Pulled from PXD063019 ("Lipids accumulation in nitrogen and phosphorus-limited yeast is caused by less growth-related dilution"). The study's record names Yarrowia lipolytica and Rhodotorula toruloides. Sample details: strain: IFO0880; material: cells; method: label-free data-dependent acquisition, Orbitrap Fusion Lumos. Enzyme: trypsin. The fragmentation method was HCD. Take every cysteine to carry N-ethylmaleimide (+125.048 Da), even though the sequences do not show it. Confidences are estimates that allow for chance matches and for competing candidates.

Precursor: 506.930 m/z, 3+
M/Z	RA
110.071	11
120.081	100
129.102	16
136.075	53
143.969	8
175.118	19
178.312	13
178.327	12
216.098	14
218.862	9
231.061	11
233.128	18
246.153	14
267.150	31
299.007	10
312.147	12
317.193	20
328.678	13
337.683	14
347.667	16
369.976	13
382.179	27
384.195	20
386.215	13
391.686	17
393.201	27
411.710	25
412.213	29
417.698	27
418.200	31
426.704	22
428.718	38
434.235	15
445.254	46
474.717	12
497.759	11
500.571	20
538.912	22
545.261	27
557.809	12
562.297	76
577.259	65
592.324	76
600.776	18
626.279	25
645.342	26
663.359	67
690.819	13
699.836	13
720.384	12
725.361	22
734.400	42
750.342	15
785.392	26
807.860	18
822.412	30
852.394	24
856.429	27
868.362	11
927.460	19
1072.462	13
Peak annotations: immonium F = 120.081; y5 = 592.324; y6 = 663.359; y4 = 445.254; y7 = 734.400; b8^2 = 428.718; b7^2 = 393.201; b8 = 856.429; b7 = 785.392; y12^2 = 645.342; y3 = 317.193; b7-H2O^2 = 384.195; y1 = 175.118; b9 = 927.460; b4-H2O^2 = 233.128; y2 = 246.153; b3 = 386.215
Likeliest peptide: TQRPSSQAAFQAAR (near certain, 99%)
Modified residues: none
Molecular formula: C63H103N23O21
Monoisotopic mass: 1517.7699 Da
Measured neutral mass: 1517.768 Da